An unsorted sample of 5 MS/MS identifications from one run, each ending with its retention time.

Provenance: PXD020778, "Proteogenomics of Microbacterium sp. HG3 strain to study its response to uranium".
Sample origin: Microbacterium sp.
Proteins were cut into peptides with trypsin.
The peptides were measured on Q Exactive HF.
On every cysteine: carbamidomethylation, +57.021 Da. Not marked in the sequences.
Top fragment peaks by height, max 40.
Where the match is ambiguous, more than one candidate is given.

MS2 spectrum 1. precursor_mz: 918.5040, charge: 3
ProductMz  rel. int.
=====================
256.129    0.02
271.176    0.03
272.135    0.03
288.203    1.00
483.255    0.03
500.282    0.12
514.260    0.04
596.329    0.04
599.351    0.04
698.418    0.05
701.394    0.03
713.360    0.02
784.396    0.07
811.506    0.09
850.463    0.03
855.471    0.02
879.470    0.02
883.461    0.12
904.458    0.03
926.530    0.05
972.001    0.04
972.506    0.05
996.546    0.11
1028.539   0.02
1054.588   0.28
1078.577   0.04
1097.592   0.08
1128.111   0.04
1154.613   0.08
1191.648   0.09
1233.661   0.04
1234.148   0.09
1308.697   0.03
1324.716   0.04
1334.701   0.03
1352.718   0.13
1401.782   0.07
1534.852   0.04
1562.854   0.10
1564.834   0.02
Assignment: RDLEQAAVITGPTPLHGADIVVPDLR
Certainty: high, 99%
Identified fragments: 288.203 -> y2 +LR, 500.282 -> y4 +PD, 599.351 -> y5 +V, 698.418 -> y6 +V, 811.506 -> y7 +I, 926.530 -> y8 +D, 1054.588 -> y10 +GA, 1191.648 -> y11 +H, 596.329 -> y11²⁺, 1401.782 -> y13 +PL, 701.394 -> y13²⁺, 272.135 -> b2 +RD, 514.260 -> b4 +LE, 713.360 -> b6 +QA, 784.396 -> b7 +A, 883.461 -> b8 +V, 996.546 -> b9 +I, 1097.592 -> b10 +T, 1154.613 -> b11 +G, 1352.718 -> b13 +PT, 1562.854 -> b15 +PL, 850.463 -> b16²⁺ +H, 972.001 -> b19²⁺ +GAD, 1028.539 -> b20²⁺ +I, 1233.661 -> b24²⁺, 271.176 -> y2-NH3, 483.255 -> y4-NH3, 1334.701 -> b13-H2O, 855.471 -> a8, 1324.716 -> a13, 1534.852 -> a15, 256.129 -> internal TGP, 972.506 -> b19²⁺ 13C
RT: 74.8 min

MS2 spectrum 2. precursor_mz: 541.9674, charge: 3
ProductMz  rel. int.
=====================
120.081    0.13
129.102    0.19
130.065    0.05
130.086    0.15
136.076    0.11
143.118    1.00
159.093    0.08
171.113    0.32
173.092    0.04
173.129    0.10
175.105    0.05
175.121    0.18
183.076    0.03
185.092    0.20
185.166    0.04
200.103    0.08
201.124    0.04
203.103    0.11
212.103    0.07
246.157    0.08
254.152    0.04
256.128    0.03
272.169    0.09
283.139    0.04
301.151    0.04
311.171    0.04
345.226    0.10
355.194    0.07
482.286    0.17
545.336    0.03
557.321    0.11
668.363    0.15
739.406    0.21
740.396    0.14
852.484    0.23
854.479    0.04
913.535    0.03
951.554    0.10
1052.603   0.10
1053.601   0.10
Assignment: GITTAQTVLAWHVAR
Certainty: fairly high, 90%
Identified fragments: 175.121 -> y1 +R, 246.157 -> y2 +A, 345.226 -> y3 +V, 482.286 -> y4 +H, 668.363 -> y5 +W, 739.406 -> y6 +A, 852.484 -> y7 +L, 951.554 -> y8 +V, 1052.603 -> y9 +T, 171.113 -> b2 +GI, 254.152 -> b3-H2O, 355.194 -> b4-H2O, 143.118 -> a2, 173.092 -> internal TA, 173.129 -> internal TV-CO, 185.092 -> internal TT-H2O, 200.103 -> internal AQ, 201.124 -> internal TV, 203.103 -> internal TT, 283.139 -> internal TAQ-H2O, 301.151 -> internal TAQ, 159.093 -> imm. W, 1053.601 -> y9 13C
RT: 57.0 min

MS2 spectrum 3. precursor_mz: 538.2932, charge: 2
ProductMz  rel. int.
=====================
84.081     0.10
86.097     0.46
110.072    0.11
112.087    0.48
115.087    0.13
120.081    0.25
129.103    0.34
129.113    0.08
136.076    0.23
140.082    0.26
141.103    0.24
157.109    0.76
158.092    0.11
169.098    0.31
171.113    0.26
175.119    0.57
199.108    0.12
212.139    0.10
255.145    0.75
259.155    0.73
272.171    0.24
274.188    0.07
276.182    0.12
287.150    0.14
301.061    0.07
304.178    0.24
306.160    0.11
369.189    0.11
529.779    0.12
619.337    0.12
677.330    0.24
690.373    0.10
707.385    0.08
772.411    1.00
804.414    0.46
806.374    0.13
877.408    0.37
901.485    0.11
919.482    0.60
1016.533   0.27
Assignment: RFPAFANPR
Certainty: high, 99%
Identified fragments: 175.119 -> y1 +R, 272.171 -> y2 +P, 772.411 -> y7, 919.482 -> y8 +F, 304.178 -> b2 +RF, 619.337 -> b5 +PAF, 690.373 -> b6 +A, 804.414 -> b7 +N, 157.109 -> y1-H2O, 158.092 -> y1-NH3, 255.145 -> y2-NH3, 369.189 -> y3-NH3, 287.150 -> b2-NH3, 129.113 -> a1, 276.182 -> a2, 529.779 -> precursor-NH3²⁺, 141.103 -> internal PA-CO, 169.098 -> internal PA, 112.087 -> imm. R-NH3, 120.081 -> imm. F
RT: 25.4 min

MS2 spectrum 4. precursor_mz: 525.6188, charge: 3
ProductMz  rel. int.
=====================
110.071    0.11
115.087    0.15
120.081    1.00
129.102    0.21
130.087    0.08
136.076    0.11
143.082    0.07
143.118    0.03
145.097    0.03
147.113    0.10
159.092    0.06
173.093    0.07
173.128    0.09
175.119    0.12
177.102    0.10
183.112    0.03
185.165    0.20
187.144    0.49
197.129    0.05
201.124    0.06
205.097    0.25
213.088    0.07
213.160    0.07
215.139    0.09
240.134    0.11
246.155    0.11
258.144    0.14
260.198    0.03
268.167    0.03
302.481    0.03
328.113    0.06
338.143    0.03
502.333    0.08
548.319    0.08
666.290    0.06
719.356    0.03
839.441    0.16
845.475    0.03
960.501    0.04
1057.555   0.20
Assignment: FGVTIPDDEVKNLK
Certainty: high, 99%
Identified fragments: 147.113 -> y1 +K, 260.198 -> y2 +L, 502.333 -> y4 +KN, 845.475 -> y7 +DEV, 960.501 -> y8 +D, 1057.555 -> y9 +P, 205.097 -> b2 +FG, 129.102 -> y1-H2O, 130.087 -> y1-NH3, 177.102 -> a2, 240.134 -> internal GVT-H2O, 258.144 -> internal GVT, 328.113 -> internal PDD, 120.081 -> imm. F
RT: 54.8 min

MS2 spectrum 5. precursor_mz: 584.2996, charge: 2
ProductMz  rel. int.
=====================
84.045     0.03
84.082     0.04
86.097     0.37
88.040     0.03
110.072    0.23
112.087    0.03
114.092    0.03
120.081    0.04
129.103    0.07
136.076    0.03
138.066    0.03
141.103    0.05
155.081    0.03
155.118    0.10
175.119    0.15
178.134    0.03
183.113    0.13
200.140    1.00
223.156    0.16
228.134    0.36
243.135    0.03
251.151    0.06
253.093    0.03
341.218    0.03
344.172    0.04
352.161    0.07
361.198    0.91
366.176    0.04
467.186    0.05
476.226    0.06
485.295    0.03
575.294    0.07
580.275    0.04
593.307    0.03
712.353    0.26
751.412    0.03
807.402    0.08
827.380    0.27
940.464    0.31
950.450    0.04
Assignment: NIIDHVDWR
Certainty: high, 99%
Identified fragments: 175.119 -> y1 +R, 361.198 -> y2 +W, 476.226 -> y3 +D, 575.294 -> y4 +V, 712.353 -> y5 +H, 827.380 -> y6 +D, 940.464 -> y7 +I, 228.134 -> b2 +NI, 341.218 -> b3 +I, 593.307 -> b5 +DH, 807.402 -> b7 +VD, 344.172 -> y2-NH3, 200.140 -> a2, 253.093 -> internal DH, 352.161 -> internal DHV, 366.176 -> internal IDH, 467.186 -> internal DHVD, 86.097 -> imm. L/I, 88.040 -> imm. D, 110.072 -> imm. H, 112.087 -> imm. R-NH3
RT: 45.4 min